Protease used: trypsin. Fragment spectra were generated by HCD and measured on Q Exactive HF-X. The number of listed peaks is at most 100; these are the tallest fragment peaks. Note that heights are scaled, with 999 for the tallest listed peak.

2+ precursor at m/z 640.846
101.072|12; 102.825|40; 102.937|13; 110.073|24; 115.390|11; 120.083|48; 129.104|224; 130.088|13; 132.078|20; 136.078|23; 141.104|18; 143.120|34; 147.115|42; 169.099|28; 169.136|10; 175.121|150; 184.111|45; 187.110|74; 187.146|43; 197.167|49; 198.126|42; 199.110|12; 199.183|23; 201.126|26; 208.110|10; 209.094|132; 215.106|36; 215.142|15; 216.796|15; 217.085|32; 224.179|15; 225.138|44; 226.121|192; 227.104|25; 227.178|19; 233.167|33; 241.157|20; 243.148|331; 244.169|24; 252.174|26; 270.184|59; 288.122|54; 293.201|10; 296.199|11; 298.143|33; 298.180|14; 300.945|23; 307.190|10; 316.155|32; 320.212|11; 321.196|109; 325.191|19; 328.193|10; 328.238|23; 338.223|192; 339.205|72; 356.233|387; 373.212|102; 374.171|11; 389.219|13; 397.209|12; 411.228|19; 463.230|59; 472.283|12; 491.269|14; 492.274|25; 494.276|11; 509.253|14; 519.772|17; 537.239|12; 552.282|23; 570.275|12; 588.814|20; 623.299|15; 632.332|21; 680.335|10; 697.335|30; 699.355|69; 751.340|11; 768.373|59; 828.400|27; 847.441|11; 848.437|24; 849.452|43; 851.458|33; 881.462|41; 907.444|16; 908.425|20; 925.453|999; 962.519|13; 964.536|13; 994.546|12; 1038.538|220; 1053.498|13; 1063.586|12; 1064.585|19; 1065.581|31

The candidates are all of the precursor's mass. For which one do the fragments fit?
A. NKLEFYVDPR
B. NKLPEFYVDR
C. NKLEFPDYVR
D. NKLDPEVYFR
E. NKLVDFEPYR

Option B. Matched b and y ion counts: 8 for A, 11 for B, 9 for C, 7 for D and 7 for E.

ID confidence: 0.99
Identified fragments:
  120.083 imm. F
  136.078 imm. Y
  175.121 y(1)
  187.110 VD-CO internal
  199.110 PE-CO internal
  209.094 PE-H2O internal
  215.106 VD internal
  225.138 b(2)-H2O
  226.121 b(2)-NH3
  227.104 PE internal
  243.148 b(2)
  328.238 a(3)
  338.223 b(3)-H2O
  339.205 b(3)-NH3
  356.233 b(3)
  389.219 y(3)
  463.230 y(7) 2+
  519.772 y(8) 2+
  537.239 PEFY internal
  552.282 y(4)
  632.332 prec-NH3 2+
  699.355 y(5)
  751.340 PEFYVD internal
  828.400 y(6)
  907.444 y(7)-H2O
  908.425 y(7)-NH3
  925.453 y(7)
  1038.538 y(8)
Likely also present: SEALLASTGYNR/2 at m/z 641.33, with b(2) 217.085, b(3) 288.122, y(4) 509.253, y(6) 697.335, y(7) 768.373, y(8) 881.462, y(9) 994.546, y(10) 1065.581